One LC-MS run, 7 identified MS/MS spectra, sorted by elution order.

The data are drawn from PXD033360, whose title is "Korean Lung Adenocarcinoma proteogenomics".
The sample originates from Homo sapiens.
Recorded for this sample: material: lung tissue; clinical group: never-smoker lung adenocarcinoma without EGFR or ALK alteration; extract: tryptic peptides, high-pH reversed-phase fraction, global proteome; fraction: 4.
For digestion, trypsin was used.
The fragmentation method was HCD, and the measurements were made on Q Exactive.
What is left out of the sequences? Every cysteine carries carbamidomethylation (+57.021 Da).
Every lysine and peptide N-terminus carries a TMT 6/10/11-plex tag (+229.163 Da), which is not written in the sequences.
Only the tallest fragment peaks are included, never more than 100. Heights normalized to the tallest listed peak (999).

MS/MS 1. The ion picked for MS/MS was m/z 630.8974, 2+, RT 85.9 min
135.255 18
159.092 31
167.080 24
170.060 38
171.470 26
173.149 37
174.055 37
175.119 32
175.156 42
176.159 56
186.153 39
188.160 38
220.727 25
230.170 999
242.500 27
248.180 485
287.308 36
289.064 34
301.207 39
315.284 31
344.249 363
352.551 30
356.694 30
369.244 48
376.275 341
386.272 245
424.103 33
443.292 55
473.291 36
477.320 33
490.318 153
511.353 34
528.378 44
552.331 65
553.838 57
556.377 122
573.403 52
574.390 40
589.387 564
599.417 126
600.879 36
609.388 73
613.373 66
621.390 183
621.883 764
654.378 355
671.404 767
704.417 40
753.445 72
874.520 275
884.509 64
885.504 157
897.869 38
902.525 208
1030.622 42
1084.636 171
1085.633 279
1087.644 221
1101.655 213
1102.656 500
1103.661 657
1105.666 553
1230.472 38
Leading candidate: RGLDVNK at M+1 (confident)
Elemental formula: C49[13C]8H100N14[15N]2O15
Share of listed intensity explained: 49%
Source protein: Coronin-1C (CORO1C, Q9ULV4)
Location: 323-329
Observed mass: 1259.780 Da (M+1 peak)
Assignments: cleaved tag (230.17), y1 (376.28), b1 (386.27), b2 (443.29), y2-NH3 (473.29), y2 (490.32), a3 (528.38), b3 (556.38), y3 (589.39), precursor-H2O^2 (621.39), precursor-NH3^2 (621.88), b4-NH3 (654.38), b4 (671.40), y4 (704.42), b5-NH3 (753.45), y6 (874.52), b6 (884.51)

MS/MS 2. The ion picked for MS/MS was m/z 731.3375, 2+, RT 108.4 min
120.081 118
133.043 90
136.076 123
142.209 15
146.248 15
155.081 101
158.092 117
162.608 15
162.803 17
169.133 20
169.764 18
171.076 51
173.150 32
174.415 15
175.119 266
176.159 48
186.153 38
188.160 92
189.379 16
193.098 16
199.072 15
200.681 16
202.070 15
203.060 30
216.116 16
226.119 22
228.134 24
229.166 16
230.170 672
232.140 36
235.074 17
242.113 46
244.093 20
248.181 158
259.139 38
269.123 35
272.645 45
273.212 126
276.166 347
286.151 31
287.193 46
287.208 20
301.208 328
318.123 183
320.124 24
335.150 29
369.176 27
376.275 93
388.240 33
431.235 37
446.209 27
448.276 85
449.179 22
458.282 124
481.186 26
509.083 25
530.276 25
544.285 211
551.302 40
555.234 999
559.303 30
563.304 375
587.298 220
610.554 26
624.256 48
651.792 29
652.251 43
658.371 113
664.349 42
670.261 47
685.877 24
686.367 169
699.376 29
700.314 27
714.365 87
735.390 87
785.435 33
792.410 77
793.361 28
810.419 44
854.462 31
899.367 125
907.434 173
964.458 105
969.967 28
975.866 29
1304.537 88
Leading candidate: AFDTAGN[+0.9840]GYCR (confident)
Elemental formula: C59[13C]4H93N16[15N]O21S
Share of listed intensity explained: 56%
Source protein: Fatty acid synthase (FASN, P49327)
Location: 214-224
Observed mass: 1460.660 Da
Assignments: imm. F (120.08), imm. C(cam) (133.04), imm. Y (136.08), y1-NH3 (158.09), y1 (175.12), cleaved tag (230.17), int. AGN[+0.9840] (244.09), a1 (273.21), b1 (301.21), y2-NH3 (318.12), y2 (335.15), b2 (448.28), y3-NH3 (481.19), y4 (555.23), b3 (563.30), b4 (664.35), y5 (670.26), b5 (735.39), b6 (792.41), y8 (899.37), b7 (907.43), b8 (964.46)

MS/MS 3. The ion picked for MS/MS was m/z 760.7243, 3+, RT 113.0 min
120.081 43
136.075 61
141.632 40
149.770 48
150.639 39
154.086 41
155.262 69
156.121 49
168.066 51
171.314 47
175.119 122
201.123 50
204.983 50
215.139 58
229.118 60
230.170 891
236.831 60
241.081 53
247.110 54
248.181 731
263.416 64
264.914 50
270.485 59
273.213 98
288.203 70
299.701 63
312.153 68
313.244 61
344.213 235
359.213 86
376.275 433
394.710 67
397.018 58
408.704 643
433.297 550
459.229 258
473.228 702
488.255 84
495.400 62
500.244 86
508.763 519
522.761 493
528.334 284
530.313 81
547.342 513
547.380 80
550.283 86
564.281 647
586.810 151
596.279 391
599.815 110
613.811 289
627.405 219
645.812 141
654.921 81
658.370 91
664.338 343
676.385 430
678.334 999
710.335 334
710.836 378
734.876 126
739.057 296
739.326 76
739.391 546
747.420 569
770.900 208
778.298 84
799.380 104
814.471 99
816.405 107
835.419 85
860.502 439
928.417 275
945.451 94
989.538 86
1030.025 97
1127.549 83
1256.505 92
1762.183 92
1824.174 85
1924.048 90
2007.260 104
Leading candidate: EERGDEVM[+15.9949]VELAENGK at M+1 (confident)
Elemental formula: C89[13C]8H161N23[15N]2O35S
Share of listed intensity explained: 52%
Source protein: Myosin-10 (MYH10, P35580)
Location: 52-67
Observed mass: 2279.151 Da (M+1 peak)
Assignments: cleaved tag (230.17), b1 (359.21), y1 (376.28), b5^2 (408.70), y2 (433.30), b6^2 (473.23), b2 (488.26), b7^2 (522.76), y3-NH3 (530.31), y3 (547.34), b8^2 (596.28), b9^2 (645.81), y4-H2O (658.37), y4 (676.39), b10^2 (710.34), b10^2+i (710.84), precursor-CH4SO^3 (739.06), precursor-CH4SO^3+i (739.39), y5 (747.42), b5-NH3 (799.38), b5 (816.41), y6 (860.50), b6-NH3 (928.42), b6 (945.45), y7 (989.54), b8-CH4SO (1127.55)

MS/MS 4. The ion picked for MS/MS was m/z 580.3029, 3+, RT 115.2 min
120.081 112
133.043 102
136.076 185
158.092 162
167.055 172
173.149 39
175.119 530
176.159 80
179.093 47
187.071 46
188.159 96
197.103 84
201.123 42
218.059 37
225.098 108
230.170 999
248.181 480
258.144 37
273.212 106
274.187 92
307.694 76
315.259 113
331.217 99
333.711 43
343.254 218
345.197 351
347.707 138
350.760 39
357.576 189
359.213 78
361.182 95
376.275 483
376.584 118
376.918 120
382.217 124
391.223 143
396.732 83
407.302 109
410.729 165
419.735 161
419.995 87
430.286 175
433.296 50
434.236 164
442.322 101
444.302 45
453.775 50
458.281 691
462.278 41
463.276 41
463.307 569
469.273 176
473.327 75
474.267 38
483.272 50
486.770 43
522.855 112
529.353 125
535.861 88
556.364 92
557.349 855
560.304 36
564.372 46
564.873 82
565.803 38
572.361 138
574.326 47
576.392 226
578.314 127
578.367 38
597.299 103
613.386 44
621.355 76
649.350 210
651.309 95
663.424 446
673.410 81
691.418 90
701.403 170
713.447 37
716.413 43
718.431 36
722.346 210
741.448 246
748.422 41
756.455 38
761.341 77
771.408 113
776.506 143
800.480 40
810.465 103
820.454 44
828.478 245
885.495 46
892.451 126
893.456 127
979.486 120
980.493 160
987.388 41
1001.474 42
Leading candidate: LTQECGEDLSK at M+1 (fairly confident)
Elemental formula: C67[13C]8H126N16[15N]2O26S
Share of listed intensity explained: 23%
Source protein: DNA-directed RNA polymerase III subunit RPC5 (POLR3E, Q9NVU0)
Location: 672-682
Observed mass: 1737.887 Da (M+1 peak)
Assignments: imm. C(cam) (133.04), cleaved tag (230.17), a1 (315.26), b1 (343.25), y1 (376.28), b2 (444.30), y2 (463.31), b3 (572.36), y3 (576.39), y4-H2O (673.41), y4 (691.42), b4 (701.40), y5 (820.45)

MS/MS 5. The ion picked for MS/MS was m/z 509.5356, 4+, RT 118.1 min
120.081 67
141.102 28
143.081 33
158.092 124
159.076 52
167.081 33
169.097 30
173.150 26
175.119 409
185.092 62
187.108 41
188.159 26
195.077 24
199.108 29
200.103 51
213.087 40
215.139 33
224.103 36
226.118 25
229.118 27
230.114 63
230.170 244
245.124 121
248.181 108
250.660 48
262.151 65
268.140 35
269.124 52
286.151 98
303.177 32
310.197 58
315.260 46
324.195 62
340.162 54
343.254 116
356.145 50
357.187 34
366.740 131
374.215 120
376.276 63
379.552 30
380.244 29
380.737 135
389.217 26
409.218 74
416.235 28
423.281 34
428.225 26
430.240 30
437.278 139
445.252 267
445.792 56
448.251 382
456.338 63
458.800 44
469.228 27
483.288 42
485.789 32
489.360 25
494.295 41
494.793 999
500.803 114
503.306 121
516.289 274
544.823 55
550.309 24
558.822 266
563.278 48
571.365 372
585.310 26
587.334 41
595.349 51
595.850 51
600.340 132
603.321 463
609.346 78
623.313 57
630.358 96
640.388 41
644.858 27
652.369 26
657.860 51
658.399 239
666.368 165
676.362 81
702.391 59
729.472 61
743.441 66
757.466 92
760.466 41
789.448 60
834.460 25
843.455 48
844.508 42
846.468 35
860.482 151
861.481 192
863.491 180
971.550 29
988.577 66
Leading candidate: RNFILDQTNVSAAAQR at M+2 (confident)
Elemental formula: C84[13C]4H146N27[15N]O27
Share of listed intensity explained: 53%
Source protein: Heterogeneous nuclear ribonucleoprotein U (HNRNPU, Q00839)
Location: 575-590
Observed mass: 2034.113 Da (M+2 peak)
Assignments: imm. F (120.08), int. AA (143.08), y1-NH3 (158.09), int. SA (159.08), int. VS-H2O (169.10), y1 (175.12), int. VS (187.11), int. AQ (200.10), int. LD (229.12), int. QT (230.11), cleaved tag (230.17), b2^2 (250.66), y2-NH3 (286.15), y2 (303.18), b3^2 (324.20), y3-NH3 (357.19), y3 (374.22), b4^2 (380.74), y4-NH3 (428.23), b5^2 (437.28), y4 (445.25), b2-NH3 (483.29), b6-H2O^2 (485.79), b6^2 (494.79), y5 (516.29), b7-NH3^2 (550.31), b7^2 (558.82), y6-H2O (585.31), b8-H2O^2 (600.34), y6 (603.32), b8^2 (609.35), b3-NH3 (630.36), b9-NH3^2 (657.86), b9^2 (666.37), y7 (702.39), b4-NH3 (743.44), b4 (760.47), b6-NH3 (971.55), b6 (988.58)

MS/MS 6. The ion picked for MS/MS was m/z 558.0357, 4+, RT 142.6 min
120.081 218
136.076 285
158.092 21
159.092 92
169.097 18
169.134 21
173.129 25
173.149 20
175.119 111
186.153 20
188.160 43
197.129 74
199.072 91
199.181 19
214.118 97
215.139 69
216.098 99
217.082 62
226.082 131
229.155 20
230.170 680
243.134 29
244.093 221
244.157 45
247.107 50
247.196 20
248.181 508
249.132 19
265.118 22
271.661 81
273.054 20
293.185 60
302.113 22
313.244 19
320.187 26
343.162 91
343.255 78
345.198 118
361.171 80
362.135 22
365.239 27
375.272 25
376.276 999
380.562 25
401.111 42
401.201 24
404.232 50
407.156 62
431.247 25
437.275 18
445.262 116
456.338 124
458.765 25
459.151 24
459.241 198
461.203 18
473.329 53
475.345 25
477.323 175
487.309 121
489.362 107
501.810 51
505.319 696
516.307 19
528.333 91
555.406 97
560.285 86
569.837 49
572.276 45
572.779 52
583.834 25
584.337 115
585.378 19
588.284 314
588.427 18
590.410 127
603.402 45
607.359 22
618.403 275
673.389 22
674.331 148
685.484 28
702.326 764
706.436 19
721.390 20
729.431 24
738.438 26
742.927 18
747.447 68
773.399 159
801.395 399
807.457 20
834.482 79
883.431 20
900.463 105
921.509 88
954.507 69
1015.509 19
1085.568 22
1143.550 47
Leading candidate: DNENVVNEYSSELEK at M+2 (confident)
Elemental formula: C89[13C]8H153N21[15N]2O36
Share of listed intensity explained: 65%
Source protein: Fibrinogen beta chain (FGB, P02675)
Location: 164-178
Observed mass: 2228.114 Da (M+2 peak)
Assignments: imm. Y (136.08), int. SE-H2O (199.07), int. NV (214.12), int. EL-CO (215.14), int. NE-CO (216.10), int. SE (217.08), int. NE-H2O (226.08), cleaved tag (230.17), int. EL (243.13), int. NE (244.09), y2-H2O^2 (244.16), int. ENV (343.16), b1 (345.20), y1 (376.28), int. NEY (407.16), a2 (431.25), b2 (459.24), y2-H2O (487.31), y2 (505.32), a3 (560.29), b3 (588.28), y3 (618.40), a4 (674.33), b4 (702.33), y4-H2O (729.43), y4 (747.45), a5 (773.40), b5 (801.40), y5 (834.48), b6-NH3 (883.43), b6 (900.46), y6 (921.51), b8 (1143.55)

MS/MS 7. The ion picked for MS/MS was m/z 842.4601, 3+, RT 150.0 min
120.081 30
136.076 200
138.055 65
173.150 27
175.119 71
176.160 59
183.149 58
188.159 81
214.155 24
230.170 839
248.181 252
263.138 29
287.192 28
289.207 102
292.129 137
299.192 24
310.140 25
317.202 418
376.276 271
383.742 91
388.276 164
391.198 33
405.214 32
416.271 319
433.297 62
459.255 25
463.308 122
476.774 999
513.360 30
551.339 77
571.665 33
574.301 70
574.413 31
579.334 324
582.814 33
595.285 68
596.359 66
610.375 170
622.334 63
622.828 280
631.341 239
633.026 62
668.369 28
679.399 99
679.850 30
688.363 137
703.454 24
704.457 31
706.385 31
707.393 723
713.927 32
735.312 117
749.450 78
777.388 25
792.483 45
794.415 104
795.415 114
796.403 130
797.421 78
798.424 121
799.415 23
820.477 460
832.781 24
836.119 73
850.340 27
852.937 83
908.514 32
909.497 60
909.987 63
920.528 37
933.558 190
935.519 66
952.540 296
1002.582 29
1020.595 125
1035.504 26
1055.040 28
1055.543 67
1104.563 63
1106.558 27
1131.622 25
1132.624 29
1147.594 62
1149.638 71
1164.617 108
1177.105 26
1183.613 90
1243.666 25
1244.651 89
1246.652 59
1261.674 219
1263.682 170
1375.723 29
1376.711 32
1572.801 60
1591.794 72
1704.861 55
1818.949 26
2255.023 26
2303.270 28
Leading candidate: SVYQLLSENPPDGERFSK at M+1 (fairly confident)
Elemental formula: C107[13C]8H180N26[15N]2O35
Share of listed intensity explained: 79%
Source protein: THO complex subunit 1 (THOC1, Q96FV9)
Location: 359-376
Observed mass: 2524.358 Da (M+1 peak)
Assignments: imm. F (120.08), imm. Y (136.08), cleaved tag (230.17), int. VY (263.14), a1 (289.21), int. YQ (292.13), int. PPD (310.14), b1 (317.20), y1 (376.28), y4^2 (383.74), a2 (388.28), int. VYQ (391.20), int. YQL (405.21), b2 (416.27), y2 (463.31), y6^2 (476.77), a3 (551.34), y8-NH3^2 (574.30), b3 (579.33), y8^2 (582.81), y3 (610.38), y9-H2O^2 (622.33), y9-NH3^2 (622.83), y9^2 (631.34), a4 (679.40), y10-NH3^2 (679.85), y10^2 (688.36), b4 (707.39), y4-NH3 (749.45), a5 (792.48), y12^2 (796.40), b5 (820.48), precursor-H2O^3 (836.12), y13^2 (852.94), b6 (933.56), y6-NH3 (935.52), y6 (952.54), b7-H2O (1002.58), b7 (1020.60), y16^2 (1055.04), y16^2+i (1055.54), b8-H2O (1131.62), b8-H2O+i (1132.62), y8-NH3 (1147.59), b8 (1149.64), y8 (1164.62), y9-H2O (1243.67), y9-NH3 (1244.65), b9-NH3 (1246.65), y9 (1261.67), b9 (1263.68), y10 (1375.72), b12 (1572.80), y12 (1591.79), y13 (1704.86)